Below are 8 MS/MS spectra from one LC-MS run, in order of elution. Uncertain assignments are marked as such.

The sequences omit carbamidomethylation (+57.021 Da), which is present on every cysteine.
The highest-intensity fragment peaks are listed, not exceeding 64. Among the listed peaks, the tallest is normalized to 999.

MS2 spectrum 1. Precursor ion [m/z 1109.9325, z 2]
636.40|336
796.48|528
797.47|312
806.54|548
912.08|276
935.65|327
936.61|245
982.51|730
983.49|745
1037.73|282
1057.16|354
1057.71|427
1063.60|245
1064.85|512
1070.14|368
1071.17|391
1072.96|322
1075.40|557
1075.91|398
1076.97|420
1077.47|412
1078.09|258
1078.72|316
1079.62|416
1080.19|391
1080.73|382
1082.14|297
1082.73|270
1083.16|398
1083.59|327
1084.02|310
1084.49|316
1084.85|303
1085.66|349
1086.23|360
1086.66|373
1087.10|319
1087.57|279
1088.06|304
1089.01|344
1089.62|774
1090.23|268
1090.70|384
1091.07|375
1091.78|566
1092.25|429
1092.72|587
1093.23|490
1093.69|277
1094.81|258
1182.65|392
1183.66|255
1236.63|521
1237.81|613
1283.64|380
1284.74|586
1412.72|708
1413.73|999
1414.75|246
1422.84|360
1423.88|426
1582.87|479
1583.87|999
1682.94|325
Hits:
* DYEEVGIETAEGEGEEEDM[Oxidation]A picked at isotope +1 (70%)
Precursor neutral mass: 2217.850 Da (M+1 peak)
Assignments:
ion	m/z
b10-H2O	1089.62
y9	982.51
y13	1412.72
b7	806.54
y7	796.48
b11	1236.63
y15	1582.87
y11	1182.65
y12	1283.64
b13	1422.84
b5	636.40
b8	935.65
y7 isotope	797.47
y11 isotope	1183.66
b8 isotope	936.61

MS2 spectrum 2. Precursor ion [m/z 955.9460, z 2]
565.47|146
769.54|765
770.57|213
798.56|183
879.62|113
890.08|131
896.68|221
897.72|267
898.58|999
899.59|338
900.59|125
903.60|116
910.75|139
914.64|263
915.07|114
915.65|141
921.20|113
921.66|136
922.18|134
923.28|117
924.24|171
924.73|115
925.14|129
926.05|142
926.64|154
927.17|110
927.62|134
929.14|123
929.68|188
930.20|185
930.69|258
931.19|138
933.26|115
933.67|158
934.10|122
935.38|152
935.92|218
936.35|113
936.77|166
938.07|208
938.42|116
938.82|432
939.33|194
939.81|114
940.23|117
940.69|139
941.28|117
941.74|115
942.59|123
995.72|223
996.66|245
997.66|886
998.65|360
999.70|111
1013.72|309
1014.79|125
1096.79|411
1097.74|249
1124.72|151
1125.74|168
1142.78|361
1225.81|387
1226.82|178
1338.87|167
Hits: no peptide assigned
Precursor neutral mass: 1909.877 Da

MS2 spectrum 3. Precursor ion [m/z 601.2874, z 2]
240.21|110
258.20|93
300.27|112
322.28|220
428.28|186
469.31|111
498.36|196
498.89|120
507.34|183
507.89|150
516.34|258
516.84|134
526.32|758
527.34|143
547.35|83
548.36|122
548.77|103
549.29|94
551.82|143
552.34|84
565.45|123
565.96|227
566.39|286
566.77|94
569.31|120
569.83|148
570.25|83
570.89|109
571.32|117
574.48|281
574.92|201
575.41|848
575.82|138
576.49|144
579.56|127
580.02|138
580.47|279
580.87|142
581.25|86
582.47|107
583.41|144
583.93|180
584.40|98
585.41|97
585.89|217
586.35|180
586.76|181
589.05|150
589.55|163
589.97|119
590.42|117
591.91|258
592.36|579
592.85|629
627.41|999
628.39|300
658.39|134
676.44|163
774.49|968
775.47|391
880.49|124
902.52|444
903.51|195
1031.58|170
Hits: unidentified
Precursor neutral mass: 1200.560 Da

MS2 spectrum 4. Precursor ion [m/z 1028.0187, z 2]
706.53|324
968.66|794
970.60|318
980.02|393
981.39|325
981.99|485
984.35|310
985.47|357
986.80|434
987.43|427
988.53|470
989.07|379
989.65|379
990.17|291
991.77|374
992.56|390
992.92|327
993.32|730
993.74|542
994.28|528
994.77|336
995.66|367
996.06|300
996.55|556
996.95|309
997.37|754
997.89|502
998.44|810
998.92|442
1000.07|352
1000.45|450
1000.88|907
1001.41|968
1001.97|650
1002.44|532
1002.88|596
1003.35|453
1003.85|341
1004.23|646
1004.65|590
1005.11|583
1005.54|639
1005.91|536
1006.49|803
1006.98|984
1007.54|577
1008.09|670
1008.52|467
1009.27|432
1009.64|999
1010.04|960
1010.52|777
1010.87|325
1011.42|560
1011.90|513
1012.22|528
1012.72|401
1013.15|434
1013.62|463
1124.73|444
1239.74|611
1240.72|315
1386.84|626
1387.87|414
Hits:
* VE[Methyl]IEALFDGVDFSETLTR (20%)
* VEIE[Methyl]ALFDGVDFSETLTR (20%)
Precursor neutral mass: 2054.023 Da
Assignments (best match):
ion	m/z
y8	968.66
y12	1386.84
y11	1239.74
b9	988.53
y10	1124.73
y12 isotope	1387.87
y6	706.53
y11 isotope	1240.72

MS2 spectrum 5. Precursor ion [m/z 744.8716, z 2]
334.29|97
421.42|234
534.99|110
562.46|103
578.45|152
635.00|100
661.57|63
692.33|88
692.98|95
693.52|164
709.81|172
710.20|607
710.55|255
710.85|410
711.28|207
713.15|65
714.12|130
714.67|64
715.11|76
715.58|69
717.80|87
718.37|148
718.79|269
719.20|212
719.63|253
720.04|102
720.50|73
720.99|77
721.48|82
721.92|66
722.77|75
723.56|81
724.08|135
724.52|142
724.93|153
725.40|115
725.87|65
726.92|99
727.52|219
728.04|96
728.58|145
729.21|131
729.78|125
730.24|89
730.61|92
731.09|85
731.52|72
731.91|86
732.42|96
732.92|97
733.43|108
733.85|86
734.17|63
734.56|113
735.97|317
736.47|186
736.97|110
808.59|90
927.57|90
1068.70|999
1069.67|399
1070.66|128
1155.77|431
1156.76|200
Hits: unassigned
Precursor neutral mass: 1487.729 Da

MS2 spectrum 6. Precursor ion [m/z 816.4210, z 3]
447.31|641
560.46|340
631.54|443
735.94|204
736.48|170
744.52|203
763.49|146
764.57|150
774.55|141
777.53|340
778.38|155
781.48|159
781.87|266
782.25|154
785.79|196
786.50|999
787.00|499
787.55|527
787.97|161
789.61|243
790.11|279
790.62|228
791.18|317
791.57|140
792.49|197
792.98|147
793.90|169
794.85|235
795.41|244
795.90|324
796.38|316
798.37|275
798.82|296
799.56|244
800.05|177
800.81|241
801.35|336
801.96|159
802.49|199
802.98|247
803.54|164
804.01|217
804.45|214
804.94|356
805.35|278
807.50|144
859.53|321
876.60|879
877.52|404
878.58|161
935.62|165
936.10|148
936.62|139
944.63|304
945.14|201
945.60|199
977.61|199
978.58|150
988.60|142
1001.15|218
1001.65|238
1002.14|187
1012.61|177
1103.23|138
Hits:
* LINYCLVTGGTGPLDELAIN[Deamidated]GQK (65%)
* LINYCLVTGGTGPLDELAINGQ[Deamidated]K (20%)
Precursor neutral mass: 2446.241 Da
Assignments (best match):
ion	m/z
y16^2+	786.50
b7	876.60
y4	447.31
y6	631.54
b7 isotope	877.52
y5	560.46
b6	777.53
b7-NH3	859.53
b18^2+	944.63
b19^2+	1001.15
y15^2+	735.94
y7	744.52
b8	977.61
b6 isotope	778.38
b8 isotope	978.58
y9	988.60

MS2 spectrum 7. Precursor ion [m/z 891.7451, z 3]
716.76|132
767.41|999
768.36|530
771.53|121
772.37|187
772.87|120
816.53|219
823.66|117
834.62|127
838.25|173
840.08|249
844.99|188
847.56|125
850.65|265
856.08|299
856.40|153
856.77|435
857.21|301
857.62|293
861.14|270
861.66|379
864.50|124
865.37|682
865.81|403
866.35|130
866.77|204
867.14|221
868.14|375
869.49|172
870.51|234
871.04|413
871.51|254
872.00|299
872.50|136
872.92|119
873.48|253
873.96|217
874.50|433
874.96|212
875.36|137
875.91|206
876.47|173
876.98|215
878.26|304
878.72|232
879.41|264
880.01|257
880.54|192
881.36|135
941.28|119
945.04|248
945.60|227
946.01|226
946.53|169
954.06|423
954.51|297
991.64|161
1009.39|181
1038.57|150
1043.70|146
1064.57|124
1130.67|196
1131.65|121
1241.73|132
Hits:
* AYHEQLSVAEITNSSFEPASM[Oxidation]M[Oxidation]AK (25%)
* AYHEQLSVAEITNSSFEP[Oxidation]ASM[Oxidation]MAK (10%)
* AYHEQLSVAEITNSSFEP[Oxidation]ASMM[Oxidation]AK (10%)
Precursor neutral mass: 2672.213 Da
Assignments (best match):
ion	m/z
y7	767.41
y7 isotope	768.36
b17^2+	954.06
y23^3+	868.14
y16^2+	873.48
y10	1130.67
b14^2+	772.37
b11	1241.73
y13^2+	716.76
y10 isotope	1131.65

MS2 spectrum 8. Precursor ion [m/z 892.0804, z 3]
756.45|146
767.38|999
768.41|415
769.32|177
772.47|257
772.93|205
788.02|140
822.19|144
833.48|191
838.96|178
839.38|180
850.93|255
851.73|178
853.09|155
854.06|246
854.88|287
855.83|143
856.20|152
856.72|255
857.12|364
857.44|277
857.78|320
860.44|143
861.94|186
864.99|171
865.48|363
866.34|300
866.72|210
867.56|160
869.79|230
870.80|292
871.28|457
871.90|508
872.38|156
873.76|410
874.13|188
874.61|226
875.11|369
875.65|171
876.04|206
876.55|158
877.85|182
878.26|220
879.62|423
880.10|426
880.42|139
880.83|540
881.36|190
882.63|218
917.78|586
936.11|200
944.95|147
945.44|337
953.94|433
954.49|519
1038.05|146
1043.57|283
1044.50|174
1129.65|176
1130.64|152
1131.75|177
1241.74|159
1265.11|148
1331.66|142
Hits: unidentified
Precursor neutral mass: 2673.219 Da

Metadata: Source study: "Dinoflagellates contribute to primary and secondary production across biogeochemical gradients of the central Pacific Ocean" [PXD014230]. Sample conditions: organism: marine plankton community; material: particulate biomass on filter; setting: 300 m depth; station: 5. The protease here was trypsin. Spectrometer: Orbitrap Fusion. Fragment m/z values are accurate only to about 0.5.